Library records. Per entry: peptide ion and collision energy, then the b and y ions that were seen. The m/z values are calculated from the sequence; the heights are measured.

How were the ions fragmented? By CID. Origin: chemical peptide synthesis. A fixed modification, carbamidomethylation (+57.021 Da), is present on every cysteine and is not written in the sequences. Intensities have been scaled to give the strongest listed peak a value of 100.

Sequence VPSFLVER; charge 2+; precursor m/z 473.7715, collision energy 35
175.119;3 = y1
197.128;7 = b2
284.160;2 = b3
304.162;3 = y2
332.195;2 = y5^2+
375.711;2 = y6^2+
403.230;8 = y3
424.237;100 = y7^2+
431.229;4 = b4
516.314;11 = y4
544.313;3 = b5
663.382;6 = y5
750.414;22 = y6
772.424;2 = b7
847.467;6 = y7

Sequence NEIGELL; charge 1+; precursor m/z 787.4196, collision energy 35
244.093;5 = b2
357.177;30 = b3
414.198;7 = b4
431.250;6 = y4
543.241;44 = b5
544.334;47 = y5
656.325;100 = b6
673.377;3 = y6

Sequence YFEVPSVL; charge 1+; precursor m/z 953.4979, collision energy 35
311.139;4 = b2
415.255;92 = y4
440.182;9 = b3
514.324;7 = y5
539.250;18 = b4
636.303;3 = b5
643.366;2 = y6
723.335;12 = b6
822.403;100 = b7

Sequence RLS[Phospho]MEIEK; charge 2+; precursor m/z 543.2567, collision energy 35
259.645;7 = y4^2+
270.192;67 = b2
276.155;48 = y2
284.619;3 = b4^2+
325.165;3 = y5^2+
389.239;100 = y3
405.683;2 = b6^2+
437.191;6 = b3
465.206;10 = y7^2+
470.204;34 = b7^2+
518.282;34 = y4
568.231;4 = b4
649.323;91 = y5
697.274;76 = b5
810.358;69 = b6
816.321;44 = y6
929.405;5 = y7
939.401;92 = b7

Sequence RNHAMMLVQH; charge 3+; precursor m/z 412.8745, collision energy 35
136.079;2 = b2^2+
156.077;43 = y1
204.609;31 = b3^2+
240.127;100 = b4^2+
248.648;8 = y4^2+
271.151;8 = b2
284.135;10 = y2
305.648;87 = b5^2+
314.168;13 = y5^2+
371.168;88 = b6^2+
379.688;35 = y6^2+
383.204;39 = y3
408.210;4 = b3
427.710;61 = b7^2+
477.244;38 = b8^2+
479.247;69 = b4
483.736;12 = y8^2+
496.288;78 = y4
541.273;56 = b9^2+
610.288;33 = b5
627.328;86 = y5
741.328;16 = b6
758.369;35 = y6
829.406;4 = y7
854.412;8 = b7
953.481;9 = b8

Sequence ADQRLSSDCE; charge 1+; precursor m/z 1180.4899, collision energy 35
866.367;1 = y7
873.406;31 = b8
994.426;100 = y8
1033.437;1 = b9

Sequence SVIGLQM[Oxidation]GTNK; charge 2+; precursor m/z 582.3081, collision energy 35
187.108;44 = b2
261.156;22 = y2
300.192;44 = b3
357.213;22 = b4
362.203;11 = y3
419.225;44 = y4
432.716;11 = y8^2+
470.297;44 = b5
566.260;78 = y5
694.319;67 = y6
745.391;22 = b7
807.403;22 = y7
864.424;100 = y8
977.508;22 = y9

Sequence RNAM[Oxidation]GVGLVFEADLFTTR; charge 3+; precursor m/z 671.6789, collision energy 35
245.116;3 = b4^2+
276.167;13 = y2
319.187;3 = y5^2+
342.188;3 = b3
376.701;4 = y6^2+
377.214;48 = y3
408.213;11 = b8^2+
412.219;5 = y7^2+
457.747;34 = b9^2+
489.224;3 = b4
524.283;61 = y4
531.282;23 = b10^2+
546.245;4 = b5
550.275;28 = y9^2+
595.803;23 = b11^2+
599.809;9 = y10^2+
631.322;71 = b12^2+
637.367;46 = y5
645.314;18 = b6
656.351;9 = y11^2+
684.862;6 = y12^2+
688.835;38 = b13^2+
702.335;6 = b7
734.396;9 = y13^2+
745.377;100 = b14^2+
752.394;41 = y6
762.906;6 = y14^2+
815.419;18 = b8
818.911;92 = b15^2+
823.431;23 = y7
836.424;39 = y15^2+
869.435;48 = b16^2+
871.943;4 = y16^2+
914.488;29 = b9
919.959;14 = b17^2+
928.964;5 = y17^2+
952.473;14 = y8
1061.556;3 = b10
1099.542;22 = y9
1198.610;3 = y10

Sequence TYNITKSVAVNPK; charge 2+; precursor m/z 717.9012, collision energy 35
244.166;18 = y2
265.118;14 = b2
358.208;51 = y3
454.248;2 = b8^2+
457.277;21 = y4
528.314;44 = y5
585.846;100 = y11^2+
593.293;1 = b5
596.322;1 = b11^2+
627.382;16 = y6
644.848;2 = b12^2+
667.377;4 = y12^2+
721.388;2 = b6
808.420;8 = b7
907.488;14 = b8
943.557;1 = y9
978.525;11 = b9
1077.594;43 = b10
1170.684;12 = y11
1191.637;22 = b11
1288.690;2 = b12

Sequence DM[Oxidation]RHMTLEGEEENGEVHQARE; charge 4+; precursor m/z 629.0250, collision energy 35
247.133;2 = y6^3+
278.618;2 = b4^2+
301.139;1 = b7^3+
304.162;4 = y2
320.662;12 = y5^2+
344.139;7 = b5^2+
347.169;1 = y9^3+
363.160;5 = b9^3+
370.196;11 = y6^2+
375.199;9 = y3
394.663;14 = b6^2+
406.174;1 = b10^3+
419.171;5 = b3
433.197;3 = y11^3+
434.717;3 = y7^2+
449.189;4 = b11^3+
451.205;15 = b7^2+
463.228;10 = y8^2+
476.211;4 = y12^3+
492.203;5 = b12^3+
495.218;11 = y13^3+
503.257;22 = y4
515.726;48 = b8^2+
520.249;22 = y9^2+
530.217;4 = b13^3+
544.237;14 = b9^2+
549.224;5 = b14^3+
556.230;17 = b4
575.927;20 = y15^3+
584.771;27 = y10^2+
592.238;16 = b15^3+
608.758;37 = b10^2+
609.610;21 = y16^3+
640.316;32 = y5
649.292;16 = y11^2+
653.290;3 = y17^3+
670.948;11 = b17^3+
673.279;17 = b11^2+
687.270;11 = b5
698.976;5 = y18^3+
713.813;13 = y12^2+
737.800;7 = b12^2+
739.385;16 = y6
742.324;100 = y13^2+
751.010;11 = y19^3+
788.318;10 = b6
789.346;17 = b20^3+
794.822;8 = b13^2+
800.022;5 = y20^3+
806.845;61 = y14^2+
823.333;8 = b14^2+
863.387;25 = y15^2+
868.427;16 = y7
887.854;19 = b15^2+
901.402;4 = b7
913.911;11 = y16^2+
925.449;5 = y8
937.388;7 = b16^2+
979.431;2 = y17^2+
1030.444;2 = b8
1039.492;3 = y9
1069.947;2 = b18^2+

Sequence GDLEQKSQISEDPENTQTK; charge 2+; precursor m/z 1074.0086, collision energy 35
415.182;2 = b4
477.267;2 = y4
543.241;4 = b5
591.310;6 = y5
671.336;5 = b6
714.336;1 = b13^2+
720.352;1 = y6
758.368;5 = b7
802.892;5 = y14^2+
817.405;100 = y7
866.921;6 = y15^2+
886.427;6 = b8
931.442;2 = y16^2+
932.432;15 = y8
987.984;19 = y17^2+
999.511;23 = b9
1000.956;10 = b18^2+
1045.498;1 = y18^2+
1061.475;3 = y9
1086.543;2 = b10
1148.507;36 = y10
1215.585;8 = b11
1261.591;13 = y11
1330.612;63 = b12
1389.649;4 = y12
1476.681;21 = y13
1556.708;4 = b14
1604.776;4 = y14
1670.750;2 = b15
1771.798;1 = b16

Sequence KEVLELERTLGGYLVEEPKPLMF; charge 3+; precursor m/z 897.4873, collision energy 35
297.127;5 = y2
357.213;3 = b3
366.709;2 = y6^2+
421.237;9 = b7^2+
470.297;5 = b4
499.287;3 = b8^2+
507.264;16 = y4
545.286;2 = y9^2+
549.811;3 = b9^2+
599.340;5 = b5
606.353;10 = b10^2+
634.864;3 = b11^2+
635.359;7 = y5
663.375;8 = b12^2+
683.360;2 = y11^2+
711.870;2 = y12^2+
712.424;22 = b6
732.411;51 = y6
740.381;2 = y13^2+
744.906;38 = b13^2+
796.923;7 = y14^2+
801.448;78 = b14^2+
841.467;10 = b7
847.447;2 = y15^2+
850.983;87 = b15^2+
861.454;17 = y7
915.504;34 = b16^2+
925.498;9 = y16^2+
980.025;100 = b17^2+
990.019;3 = y17^2+
990.496;32 = y8
997.568;4 = b8
1028.552;7 = b18^2+
1046.561;13 = y18^2+
1089.565;27 = y9
1092.599;33 = b19^2+
1098.615;2 = b9
1111.082;16 = y19^2+
1141.126;3 = b20^2+
1167.624;13 = y20^2+
1197.668;29 = b21^2+
1202.649;11 = y10
1211.699;6 = b10
1217.159;10 = y21^2+
1263.188;42 = b22^2+
1268.721;4 = b11
1281.680;27 = y22^2+
1325.742;2 = b12
1422.734;2 = y12
1479.755;3 = y13
1488.806;3 = b13
1601.890;2 = b14
1700.958;2 = b15
1959.043;2 = b17